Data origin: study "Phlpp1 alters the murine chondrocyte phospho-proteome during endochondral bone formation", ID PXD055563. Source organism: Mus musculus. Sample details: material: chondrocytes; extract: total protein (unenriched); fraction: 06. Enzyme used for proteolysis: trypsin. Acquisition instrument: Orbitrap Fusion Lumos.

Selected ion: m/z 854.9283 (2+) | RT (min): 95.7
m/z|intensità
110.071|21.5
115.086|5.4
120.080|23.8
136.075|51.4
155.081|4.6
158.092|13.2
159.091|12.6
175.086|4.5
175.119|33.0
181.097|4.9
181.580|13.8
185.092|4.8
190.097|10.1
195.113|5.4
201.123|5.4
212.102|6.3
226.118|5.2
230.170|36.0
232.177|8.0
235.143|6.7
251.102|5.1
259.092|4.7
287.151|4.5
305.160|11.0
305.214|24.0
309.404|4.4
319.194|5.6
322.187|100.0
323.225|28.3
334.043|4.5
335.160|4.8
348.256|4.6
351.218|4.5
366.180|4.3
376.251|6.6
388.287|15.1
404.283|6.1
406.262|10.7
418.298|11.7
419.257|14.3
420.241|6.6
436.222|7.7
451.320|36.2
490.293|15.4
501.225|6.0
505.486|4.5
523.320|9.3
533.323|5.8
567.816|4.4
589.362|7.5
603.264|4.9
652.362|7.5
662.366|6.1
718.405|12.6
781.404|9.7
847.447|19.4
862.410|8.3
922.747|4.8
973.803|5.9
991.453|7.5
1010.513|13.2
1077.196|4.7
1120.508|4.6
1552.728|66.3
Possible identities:
  [TMTpro]-NAVEEYVYDFR	almost certain
Modifications: a TMTpro tag on the N-terminus
Chemical formula: C72[13C]7H114N16[15N]2O24
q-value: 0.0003
From protein: Heat shock 70 kDa protein 4L (Hspa4l, P48722)
Residues: 622-632
Taxon: Mus musculus
Ions assigned: {"imm. F": 120.080, "imm. Y": 136.075, "y1-17": 158.092, "y1": 175.119, "int(EE)": 259.092, "y2-17": 305.160, "tag ion": 305.214, "y2": 322.187, "b1": 419.257, "b2": 490.293, "b3": 589.362, "b4": 718.405, "b5": 847.447, "y6": 862.410, "y7": 991.453, "b6": 1010.513}